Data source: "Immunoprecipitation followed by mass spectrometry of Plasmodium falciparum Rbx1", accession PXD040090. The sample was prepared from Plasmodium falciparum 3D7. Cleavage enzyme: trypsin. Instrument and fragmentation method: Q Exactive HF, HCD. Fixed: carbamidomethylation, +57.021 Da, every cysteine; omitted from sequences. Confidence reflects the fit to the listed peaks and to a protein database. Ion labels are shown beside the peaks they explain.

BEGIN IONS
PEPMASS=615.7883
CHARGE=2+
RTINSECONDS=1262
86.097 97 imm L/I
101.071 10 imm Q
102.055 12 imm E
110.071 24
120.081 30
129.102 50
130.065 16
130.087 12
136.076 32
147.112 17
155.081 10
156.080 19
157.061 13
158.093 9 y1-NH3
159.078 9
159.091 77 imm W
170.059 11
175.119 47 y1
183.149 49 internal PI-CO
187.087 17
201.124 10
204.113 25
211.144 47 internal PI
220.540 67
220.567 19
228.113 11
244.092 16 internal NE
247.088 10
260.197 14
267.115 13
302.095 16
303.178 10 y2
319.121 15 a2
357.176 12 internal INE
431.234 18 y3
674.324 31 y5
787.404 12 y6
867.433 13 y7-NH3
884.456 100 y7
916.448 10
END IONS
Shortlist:
1. WCPINEQQR [0.99]
Mods: only the fixed ones
Formula: C52H79N17O16S
Explained intensity: 56%
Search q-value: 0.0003
Source protein: DNA-directed RNA polymerases I and III subunit RPAC1, putative (PF3D7_1143300, Q8IHT3)
Location: 164-172
Taxon: Plasmodium falciparum
Observed mass: 1229.562 Da
Order taken from the database: W1-C2, N5-E6